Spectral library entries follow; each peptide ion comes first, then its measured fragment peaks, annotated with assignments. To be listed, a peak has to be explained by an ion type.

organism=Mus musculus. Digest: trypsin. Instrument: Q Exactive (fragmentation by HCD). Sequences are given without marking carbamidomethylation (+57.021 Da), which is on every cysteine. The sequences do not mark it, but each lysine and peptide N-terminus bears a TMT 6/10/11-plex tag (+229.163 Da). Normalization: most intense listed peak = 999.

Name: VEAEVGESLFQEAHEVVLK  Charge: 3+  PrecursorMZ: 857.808
-----
102.055 / 59 <imm. E>,
110.072 / 653 <imm. H>,
120.081 / 376 <imm. F>,
173.129 / 41 <SL-CO internal>,
181.109 / 50 <AH-CO internal>,
187.072 / 100 <GE internal>,
201.123 / 54 <SL internal>,
209.103 / 123 <AH internal>,
230.170 / 999 <cleaved tag>,
239.114 / 67 <HE-CO internal>,
249.098 / 97 <HE-H2O internal>,
258.109 / 82 <QE internal>,
267.109 / 198 <HE internal>,
276.134 / 135 <FQ internal>,
301.244 / 123 <a1>,
320.136 / 51 <EAH-H2O internal>,
329.239 / 163 <b1>,
338.146 / 122 <EAH internal>,
348.167 / 115 <HEV-H2O internal>,
366.177 / 61 <HEV internal>,
376.276 / 792 <y1>,
405.177 / 52 <FQE internal>,
458.282 / 205 <b2>,
465.246 / 41 <HEVV internal>,
489.360 / 640 <y2>,
529.319 / 96 <b3>,
588.429 / 497 <y3>,
630.368 / 54 <a4>,
658.362 / 533 <b4>,
687.497 / 492 <y4>,
757.430 / 361 <b5>,
798.532 / 70 <y5-H2O>,
814.452 / 160 <b6>,
816.540 / 282 <y5>,
942.964 / 81 <b15 2+>,
943.491 / 231 <b7>,
953.598 / 164 <y6>,
1012.516 / 233 <b8-H2O>,
1024.636 / 61 <y7>,
1030.526 / 218 <b8>,
1125.600 / 113 <b9-H2O>,
1143.610 / 96 <b9>,
1290.680 / 67 <b10>
-----
Assignment confidence: 99%